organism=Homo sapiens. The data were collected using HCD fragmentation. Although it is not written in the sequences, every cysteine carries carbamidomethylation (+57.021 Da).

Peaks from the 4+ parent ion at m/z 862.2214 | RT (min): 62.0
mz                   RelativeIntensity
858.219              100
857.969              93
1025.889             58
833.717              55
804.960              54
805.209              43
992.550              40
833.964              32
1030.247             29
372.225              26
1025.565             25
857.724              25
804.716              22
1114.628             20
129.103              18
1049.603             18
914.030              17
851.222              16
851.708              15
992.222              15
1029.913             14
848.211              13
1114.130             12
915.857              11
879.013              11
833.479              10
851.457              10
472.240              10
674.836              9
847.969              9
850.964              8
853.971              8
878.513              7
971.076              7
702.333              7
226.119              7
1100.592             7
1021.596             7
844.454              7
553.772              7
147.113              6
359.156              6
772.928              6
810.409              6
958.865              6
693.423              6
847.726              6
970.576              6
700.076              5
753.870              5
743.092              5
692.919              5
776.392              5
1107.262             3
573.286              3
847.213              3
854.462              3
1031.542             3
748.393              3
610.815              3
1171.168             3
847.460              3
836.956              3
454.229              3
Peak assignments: 129.103: y1-H2O | 147.113: y1 | 359.156: b3 | 372.225: y3 | 454.229: b4-H2O | 472.240: b4 | 553.772: b9^2 | 573.286: b5 | 674.836: b11^2 | 692.919: y11^2 | 693.423: y11^2 13C | 700.076: y18^3 | 702.333: b6 | 743.092: y19^3 | 753.870: b13^2 | 776.392: y6 | 810.409: b14^2 | 857.724: precursor-H2O^4 | 857.969: precursor-NH3^4 | 858.219: precursor-NH3^4 13C | 878.513: y14^2 | 879.013: y14^2 13C | 914.030: y15^2 | 970.576: y16^2 | 971.076: y16^2 13C | 992.222: y25^3 | 992.550: y25^3 13C | 1025.565: b26^3 | 1029.913: y26^3 | 1030.247: y26^3 13C | 1049.603: y18^2 | 1100.592: b28^3 | 1114.130: y19^2 | 1114.628: y19^2 13C
Shortlist:
1. DDKLTEKEFIEGTLANKEILRLIQFEPQK, 0.99
Modifications: none
Elemental formula: C155H253N39O49
Precursor mass error: +1.8 ppm
Protein's organism: Homo sapiens
Residues whose order the peaks leave open: D1-K3, K7-F9, G12-T13, N16-E18, I19-I23, Q24-E26, P27-Q28